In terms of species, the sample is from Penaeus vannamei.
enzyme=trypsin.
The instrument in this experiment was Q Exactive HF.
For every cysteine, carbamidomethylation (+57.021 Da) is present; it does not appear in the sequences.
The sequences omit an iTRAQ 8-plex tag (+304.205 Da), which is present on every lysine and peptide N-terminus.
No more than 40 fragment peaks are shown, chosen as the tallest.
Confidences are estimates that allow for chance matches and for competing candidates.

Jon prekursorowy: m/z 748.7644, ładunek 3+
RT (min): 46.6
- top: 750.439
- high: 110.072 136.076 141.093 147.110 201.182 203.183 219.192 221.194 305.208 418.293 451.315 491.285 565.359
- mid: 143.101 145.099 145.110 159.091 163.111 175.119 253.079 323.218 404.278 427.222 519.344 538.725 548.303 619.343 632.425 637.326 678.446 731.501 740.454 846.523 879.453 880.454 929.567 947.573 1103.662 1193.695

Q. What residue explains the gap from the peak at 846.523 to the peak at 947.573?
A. They sit 101.050 apart, and that matches threonine (T) (residue mass 101.048).

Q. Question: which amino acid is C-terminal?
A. Lysine, K.

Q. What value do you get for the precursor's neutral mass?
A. A neutral mass of 2243.271 Da follows from (m/z − 1.00728) × 3.

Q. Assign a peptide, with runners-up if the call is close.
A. LTIVDTVGYGDQINK
Confidence in the match: 99%

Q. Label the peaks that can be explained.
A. [(451.315, "y1 +K"), (565.359, "y2 +N"), (678.446, "y3 +I"), (418.293, "b1 +L"), (519.344, "b2 +T"), (632.425, "b3 +I"), (731.501, "b4 +V"), (846.523, "b5 +D"), (947.573, "b6 +T"), (1103.662, "b8 +VG"), (929.567, "b6-H2O"), (136.076, "Y immonium")]

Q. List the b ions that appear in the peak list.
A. b1, b2, b3, b4, b5, b6 and b8.

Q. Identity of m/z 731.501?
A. The annotation at m/z 731.501 is b4, which stands for the first 4 residues (LTIV), charge 1+.